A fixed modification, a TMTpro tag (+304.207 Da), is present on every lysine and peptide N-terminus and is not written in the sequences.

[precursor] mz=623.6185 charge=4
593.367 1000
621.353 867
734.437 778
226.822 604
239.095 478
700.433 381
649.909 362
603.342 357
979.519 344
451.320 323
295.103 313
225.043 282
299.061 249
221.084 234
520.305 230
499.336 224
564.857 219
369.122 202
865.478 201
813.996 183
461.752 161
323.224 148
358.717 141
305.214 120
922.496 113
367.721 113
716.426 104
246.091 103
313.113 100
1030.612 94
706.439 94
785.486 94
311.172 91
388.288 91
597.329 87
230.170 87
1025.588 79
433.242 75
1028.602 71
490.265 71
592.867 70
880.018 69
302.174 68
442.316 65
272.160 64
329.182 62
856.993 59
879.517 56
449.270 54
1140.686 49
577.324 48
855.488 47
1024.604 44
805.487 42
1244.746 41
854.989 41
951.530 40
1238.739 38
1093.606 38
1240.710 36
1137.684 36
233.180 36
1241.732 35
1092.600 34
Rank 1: SGATIMGGLTLGMNKK
Posterior probability: 99%
Next best: n/a
PTMs: only the fixed ones
Elemental formula: C90[13C]21H194N22[15N]6O30S2
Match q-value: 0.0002
Source protein: Undecaprenyl-diphosphatase (uppP, P60936)
Location: 157-172
Precursor neutral mass: 2490.445 Da
Order taken from the database: S1-G2
Explained peaks: y5^2 (593.367), b4 (621.353), b5 (734.437), y7^2 (700.433), y6^2 (649.909), b4-H2O (603.342), b8 (979.519), y1 (451.320), b3 (520.305), y3^2 (499.336), y4^2 (564.857), b6 (865.478), y10^2 (813.996), intact tag (305.214), b7 (922.496), b5-H2O (716.426), internal MN (246.091), a5 (706.439), y9^2 (785.486), y11^2 iso1 (880.018), y2^2 (442.316), internal GLT (272.160), internal GGLT (329.182), y11^2 (879.517), b2 (449.270), y10-NH3^2 (805.487), a8 (951.530), b9 iso1 (1093.606), b9 (1092.600)

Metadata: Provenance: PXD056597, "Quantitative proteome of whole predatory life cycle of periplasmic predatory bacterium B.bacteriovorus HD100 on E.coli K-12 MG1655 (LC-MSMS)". Taxon: Bdellovibrio bacteriovorus HD100. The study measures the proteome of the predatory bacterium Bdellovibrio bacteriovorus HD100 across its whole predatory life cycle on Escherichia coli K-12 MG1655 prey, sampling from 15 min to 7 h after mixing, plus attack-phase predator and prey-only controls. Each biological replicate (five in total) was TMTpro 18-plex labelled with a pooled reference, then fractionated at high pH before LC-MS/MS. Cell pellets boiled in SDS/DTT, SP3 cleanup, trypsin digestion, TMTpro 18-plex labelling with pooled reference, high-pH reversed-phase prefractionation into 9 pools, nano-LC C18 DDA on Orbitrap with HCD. Experimental condition: strain: HD100 and K-12 MG1655; material: cell pellet; genotype: wild type; medium: Ca/HEPES buffer. The digest was prepared with trypsin. The data come from Orbitrap Fusion Lumos.